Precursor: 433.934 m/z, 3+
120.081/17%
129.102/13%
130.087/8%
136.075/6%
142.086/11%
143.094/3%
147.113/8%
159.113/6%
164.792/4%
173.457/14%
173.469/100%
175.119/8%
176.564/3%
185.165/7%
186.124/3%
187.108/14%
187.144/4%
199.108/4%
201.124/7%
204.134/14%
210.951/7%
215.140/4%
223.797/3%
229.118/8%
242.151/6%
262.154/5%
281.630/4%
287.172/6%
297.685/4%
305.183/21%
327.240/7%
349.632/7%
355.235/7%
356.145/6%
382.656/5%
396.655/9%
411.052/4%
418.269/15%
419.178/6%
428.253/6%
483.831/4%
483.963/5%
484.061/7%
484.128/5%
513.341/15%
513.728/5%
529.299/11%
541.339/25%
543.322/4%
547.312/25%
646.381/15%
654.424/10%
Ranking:
* K(+58.01)LAGILVELTGK	fair, 70%
Neutral mass: 1298.780 Da
Fragment annotation:
y1-18	129.102
y1-17	130.087
b2-17(2+)	142.086
y1	147.113
a1	159.113
y2-18	186.124
y2-17	187.108
y4-17(2+)	201.124
y2	204.134
internal LAG	242.151
y3-18	287.172
y3	305.183
internal LAGI	355.235
y4	418.269
b4	428.253
a5	513.341
y5-18	529.299
b5	541.339
y5	547.312
y6	646.381
b6	654.424

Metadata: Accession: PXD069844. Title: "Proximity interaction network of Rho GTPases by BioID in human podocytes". The sample was prepared from Homo sapiens. Proteins were digested with trypsin. The instrument used was Orbitrap Fusion.